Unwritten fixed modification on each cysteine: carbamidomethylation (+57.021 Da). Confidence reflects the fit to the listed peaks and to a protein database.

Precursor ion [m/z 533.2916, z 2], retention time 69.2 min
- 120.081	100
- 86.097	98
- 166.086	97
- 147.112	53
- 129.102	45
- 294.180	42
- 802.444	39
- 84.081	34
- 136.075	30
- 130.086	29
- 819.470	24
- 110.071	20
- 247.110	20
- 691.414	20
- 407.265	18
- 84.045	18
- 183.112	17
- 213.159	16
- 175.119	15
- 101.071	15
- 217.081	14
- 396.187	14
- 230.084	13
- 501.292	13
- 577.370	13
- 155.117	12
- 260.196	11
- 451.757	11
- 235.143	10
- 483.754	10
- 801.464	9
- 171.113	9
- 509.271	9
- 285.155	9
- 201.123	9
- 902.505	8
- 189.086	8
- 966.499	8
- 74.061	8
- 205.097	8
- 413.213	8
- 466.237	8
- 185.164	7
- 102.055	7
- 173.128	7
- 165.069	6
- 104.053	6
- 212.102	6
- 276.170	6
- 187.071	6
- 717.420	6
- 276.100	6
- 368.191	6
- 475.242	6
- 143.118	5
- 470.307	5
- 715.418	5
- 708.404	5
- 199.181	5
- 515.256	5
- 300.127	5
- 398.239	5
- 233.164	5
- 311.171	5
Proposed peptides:
1. VM[+15.9949]QNGLLFK (0.99)
Elemental formula: C48H80N12O13S
Monoisotopic mass: 1064.5689 Da
Source protein: Glycerol-3-phosphate dehydrogenase 1-like protein (Gpd1l, Q3ULJ0)
Position in protein: 172-180
Observed mass: 1064.569 Da
Residues the ladder does not order: G5-L6
Assignments:
- 120.081	100 <immonium F>
- 86.097	98 <immonium L/I>
- 166.086	97 <n/a>
- 147.112	53 <y1>
- 129.102	45 <y1-H2O>
- 294.180	42 <y2>
- 802.444	39 <y7-NH3>
- 84.081	34 <immonium K-NH3>
- 136.075	30 <n/a>
- 130.086	29 <y1-NH3>
- 819.470	24 <y7>
- 110.071	20 <n/a>
- 247.110	20 <b2>
- 691.414	20 <y6>
- 407.265	18 <y3>
- 84.045	18 <immonium Q-NH3>
- 183.112	17 <b2-CH4SO>
- 213.159	16 <n/a>
- 175.119	15 <n/a>
- 101.071	15 <immonium Q>
- 217.081	14 <n/a>
- 396.187	14 <n/a>
- 230.084	13 <n/a>
- 501.292	13 <parent-CH4SO++>
- 577.370	13 <y5>
- 155.117	12 <n/a>
- 260.196	11 <n/a>
- 451.757	11 <y8-CH4SO++>
- 235.143	10 <n/a>
- 483.754	10 <y8++>
- 801.464	9 <n/a>
- 171.113	9 <internal GL>
- 509.271	9 <n/a>
- 285.155	9 <internal NGL>
- 201.123	9 <n/a>
- 902.505	8 <y8-CH4SO>
- 189.086	8 <n/a>
- 966.499	8 <y8>
- 74.061	8 <n/a>
- 205.097	8 <n/a>
- 413.213	8 <internal QNGL>
- 466.237	8 <n/a>
- 185.164	7 <n/a>
- 102.055	7 <n/a>
- 173.128	7 <n/a>
- 165.069	6 <n/a>
- 104.053	6 <immonium M>
- 212.102	6 <n/a>
- 276.170	6 <y2-H2O>
- 187.071	6 <n/a>
- 717.420	6 <n/a>
- 276.100	6 <internal M[+15.9949]Q>
- 368.191	6 <n/a>
- 475.242	6 <y8-NH3++>
- 143.118	5 <internal GL-CO>
- 470.307	5 <n/a>
- 715.418	5 <n/a>
- 708.404	5 <b7-CH4SO>
- 199.181	5 <n/a>
- 515.256	5 <n/a>
- 300.127	5 <internal QNG>
- 398.239	5 <internal NGLL>
- 233.164	5 <n/a>
- 311.171	5 <b3-CH4SO>

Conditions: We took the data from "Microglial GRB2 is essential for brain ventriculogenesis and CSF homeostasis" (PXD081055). The sample originates from Mus musculus. Recorded for this sample: material: whole brain; genotype: wild type (Grb2 fl/fl control). Protease for the digest: trypsin. For these measurements the instrument was Q Exactive Plus and fragmentation was done by HCD.